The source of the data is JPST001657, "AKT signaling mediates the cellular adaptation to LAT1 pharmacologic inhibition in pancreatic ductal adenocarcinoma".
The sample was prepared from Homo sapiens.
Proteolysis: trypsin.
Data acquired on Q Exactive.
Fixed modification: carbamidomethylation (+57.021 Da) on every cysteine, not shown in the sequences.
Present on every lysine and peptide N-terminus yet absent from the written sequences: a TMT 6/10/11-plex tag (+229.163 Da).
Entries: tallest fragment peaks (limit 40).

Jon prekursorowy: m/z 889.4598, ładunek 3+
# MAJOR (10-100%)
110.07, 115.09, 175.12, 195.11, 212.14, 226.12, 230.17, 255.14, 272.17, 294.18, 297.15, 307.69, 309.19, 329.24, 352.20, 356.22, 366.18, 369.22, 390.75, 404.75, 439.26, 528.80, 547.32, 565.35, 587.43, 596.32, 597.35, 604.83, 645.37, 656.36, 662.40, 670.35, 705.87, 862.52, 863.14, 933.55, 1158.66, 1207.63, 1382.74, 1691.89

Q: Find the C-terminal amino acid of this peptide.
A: Arginine, R.

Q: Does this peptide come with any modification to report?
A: Yes. Modification list: phosphorylation on S6.

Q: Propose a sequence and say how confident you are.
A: VERPPS[Phospho]PFSMAPQASLPPVPPR [99%]

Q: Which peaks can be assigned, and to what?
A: {"175.12": "y1", "195.11": "int PP", "226.12": "int PQ", "230.17": "cleaved tag", "255.14": "y2-NH3", "272.17": "y2", "294.18": "int PPV", "297.15": "int APQ", "307.69": "b3^2", "329.24": "b1", "352.20": "y3-NH3", "356.22": "b4^2", "369.22": "y3", "404.75": "b5^2", "439.26": "b6-H3PO4^2", "565.35": "y5", "597.35": "b3-NH3", "604.83": "b9-H3PO4^2", "645.37": "y6-NH3", "662.40": "y6", "670.35": "b10-H3PO4^2", "705.87": "b11-H3PO4^2", "862.52": "y8", "933.55": "y9", "1158.66": "y11", "1691.89": "y16"}

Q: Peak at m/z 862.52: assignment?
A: That peak, m/z 862.52, is y8: the last 8 residues (SLPPVPPR), charge 1+.

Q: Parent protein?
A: E3 ubiquitin-protein ligase CBL (CBL, P22681), residues 478 to 499.

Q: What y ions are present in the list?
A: y1, y2, y3, y5, y6, y8, y9, y11 and y16.

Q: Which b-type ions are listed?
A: b1, b3, b4 and b5.